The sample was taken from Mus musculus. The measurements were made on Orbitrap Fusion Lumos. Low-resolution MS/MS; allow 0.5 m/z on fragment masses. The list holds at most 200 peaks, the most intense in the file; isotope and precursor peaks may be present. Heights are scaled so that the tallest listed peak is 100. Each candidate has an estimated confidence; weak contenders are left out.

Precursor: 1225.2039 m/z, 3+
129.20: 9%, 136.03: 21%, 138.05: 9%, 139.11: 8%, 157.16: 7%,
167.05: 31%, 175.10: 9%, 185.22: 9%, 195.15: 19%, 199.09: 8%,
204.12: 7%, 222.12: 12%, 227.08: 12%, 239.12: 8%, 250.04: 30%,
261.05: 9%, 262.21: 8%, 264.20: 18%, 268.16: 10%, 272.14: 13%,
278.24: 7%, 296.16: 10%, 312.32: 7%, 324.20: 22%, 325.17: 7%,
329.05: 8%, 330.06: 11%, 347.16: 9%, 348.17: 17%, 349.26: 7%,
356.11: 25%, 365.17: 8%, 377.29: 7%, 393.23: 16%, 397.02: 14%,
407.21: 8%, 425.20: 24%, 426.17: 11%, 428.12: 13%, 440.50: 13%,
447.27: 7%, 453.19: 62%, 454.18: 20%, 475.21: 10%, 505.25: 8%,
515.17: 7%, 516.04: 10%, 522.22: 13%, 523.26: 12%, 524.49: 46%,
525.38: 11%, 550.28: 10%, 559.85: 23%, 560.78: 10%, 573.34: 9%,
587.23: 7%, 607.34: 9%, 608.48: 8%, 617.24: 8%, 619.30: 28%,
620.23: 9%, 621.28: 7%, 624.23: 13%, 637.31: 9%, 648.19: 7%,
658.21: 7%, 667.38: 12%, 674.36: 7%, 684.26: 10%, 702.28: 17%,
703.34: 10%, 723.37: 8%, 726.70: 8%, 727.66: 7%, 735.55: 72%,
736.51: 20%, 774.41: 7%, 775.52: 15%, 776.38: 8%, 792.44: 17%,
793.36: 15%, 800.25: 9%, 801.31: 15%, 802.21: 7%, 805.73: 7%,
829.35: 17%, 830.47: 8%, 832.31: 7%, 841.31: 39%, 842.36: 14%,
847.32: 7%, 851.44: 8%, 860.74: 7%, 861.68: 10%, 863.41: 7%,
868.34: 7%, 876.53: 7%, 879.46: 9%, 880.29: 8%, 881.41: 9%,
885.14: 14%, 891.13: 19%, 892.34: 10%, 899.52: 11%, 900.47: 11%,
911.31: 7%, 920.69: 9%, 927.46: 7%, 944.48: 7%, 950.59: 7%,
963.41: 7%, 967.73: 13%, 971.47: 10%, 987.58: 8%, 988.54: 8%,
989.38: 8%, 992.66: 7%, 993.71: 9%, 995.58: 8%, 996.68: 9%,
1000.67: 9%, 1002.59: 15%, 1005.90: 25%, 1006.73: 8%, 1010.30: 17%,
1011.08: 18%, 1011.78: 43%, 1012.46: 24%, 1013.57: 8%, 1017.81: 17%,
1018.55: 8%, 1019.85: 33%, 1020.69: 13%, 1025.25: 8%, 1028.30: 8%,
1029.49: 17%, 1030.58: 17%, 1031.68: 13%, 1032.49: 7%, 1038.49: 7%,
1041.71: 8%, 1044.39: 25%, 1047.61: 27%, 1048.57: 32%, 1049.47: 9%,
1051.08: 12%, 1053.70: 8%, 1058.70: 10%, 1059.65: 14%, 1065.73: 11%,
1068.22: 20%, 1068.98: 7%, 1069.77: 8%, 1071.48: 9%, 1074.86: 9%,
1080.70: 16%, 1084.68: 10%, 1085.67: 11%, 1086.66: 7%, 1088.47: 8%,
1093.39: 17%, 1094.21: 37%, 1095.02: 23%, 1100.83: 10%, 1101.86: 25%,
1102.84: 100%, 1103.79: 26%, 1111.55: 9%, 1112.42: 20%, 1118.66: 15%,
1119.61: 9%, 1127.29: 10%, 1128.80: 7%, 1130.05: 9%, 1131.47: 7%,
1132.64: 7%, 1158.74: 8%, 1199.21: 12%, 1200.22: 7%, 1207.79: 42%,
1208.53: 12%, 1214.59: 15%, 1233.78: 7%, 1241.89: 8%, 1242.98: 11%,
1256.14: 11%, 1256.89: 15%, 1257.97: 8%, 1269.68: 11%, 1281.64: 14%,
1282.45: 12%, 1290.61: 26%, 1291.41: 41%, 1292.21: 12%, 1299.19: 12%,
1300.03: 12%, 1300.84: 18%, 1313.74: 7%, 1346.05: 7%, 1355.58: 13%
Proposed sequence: no peptide assigned